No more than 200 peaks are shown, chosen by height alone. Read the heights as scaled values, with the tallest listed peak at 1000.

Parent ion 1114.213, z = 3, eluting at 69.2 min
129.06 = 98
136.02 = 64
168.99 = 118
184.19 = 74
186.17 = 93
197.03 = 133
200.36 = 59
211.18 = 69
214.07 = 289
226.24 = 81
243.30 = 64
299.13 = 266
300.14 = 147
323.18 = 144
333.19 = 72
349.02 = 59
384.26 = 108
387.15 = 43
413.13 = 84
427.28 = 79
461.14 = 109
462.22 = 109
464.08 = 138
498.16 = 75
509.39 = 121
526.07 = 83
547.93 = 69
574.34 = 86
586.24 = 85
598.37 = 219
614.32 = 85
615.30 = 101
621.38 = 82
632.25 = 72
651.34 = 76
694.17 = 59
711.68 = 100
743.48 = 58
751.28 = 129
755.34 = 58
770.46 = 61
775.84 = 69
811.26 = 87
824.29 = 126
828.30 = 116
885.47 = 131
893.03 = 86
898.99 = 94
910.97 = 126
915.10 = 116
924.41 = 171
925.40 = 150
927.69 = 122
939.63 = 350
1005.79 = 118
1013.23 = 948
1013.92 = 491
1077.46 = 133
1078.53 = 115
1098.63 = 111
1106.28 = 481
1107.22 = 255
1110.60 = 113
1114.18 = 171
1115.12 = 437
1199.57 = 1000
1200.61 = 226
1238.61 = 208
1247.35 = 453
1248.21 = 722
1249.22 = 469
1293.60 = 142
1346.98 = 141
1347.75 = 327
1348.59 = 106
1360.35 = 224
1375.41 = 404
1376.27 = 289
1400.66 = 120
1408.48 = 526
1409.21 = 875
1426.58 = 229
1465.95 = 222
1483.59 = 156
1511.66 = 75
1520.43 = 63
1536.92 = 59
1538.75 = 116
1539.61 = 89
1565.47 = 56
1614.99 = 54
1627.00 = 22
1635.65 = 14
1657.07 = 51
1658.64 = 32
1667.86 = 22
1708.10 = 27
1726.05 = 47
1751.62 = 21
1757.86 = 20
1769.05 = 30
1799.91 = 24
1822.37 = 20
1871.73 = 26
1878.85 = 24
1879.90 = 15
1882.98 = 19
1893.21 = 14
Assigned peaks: [(136.02, "imm Y"), (186.17, "a2"), (197.03, "b2-17"), (214.07, "b2"), (333.19, "y3"), (349.02, "a3"), (461.14, "y4"), (574.34, "b5-18"), (598.37, "y5"), (824.29, "y7"), (828.30, "b8-17 or y14(2+)"), (885.47, "y15(2+)"), (1013.23, "y18(2+)"), (1077.46, "y19(2+)"), (1098.63, "y9-17"), (1106.28, "y20(2+)"), (1199.57, "y21(2+)"), (1248.21, "y22(2+)"), (1346.98, "y24(2+)"), (1375.41, "y25(2+)"), (1667.86, "b16-18")]
ID: VNYNTGPVVWGEPGTNGQHAFYQLIHQGTR [0.99]
Explained intensity: 32%
Backbone bonds with an ion: 13 of 29
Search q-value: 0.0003

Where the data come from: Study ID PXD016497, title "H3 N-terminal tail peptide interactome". Material from Xenopus laevis was analysed. The sample: material: egg extract; extract: biotinylated H3.3 N-terminal tail peptide pull-down, streptavidin beads. Proteolysis: trypsin. Instrument used: Orbitrap Fusion. Fragmentation used: HCD. Fragment masses are of low resolution, good to about 0.5 m/z.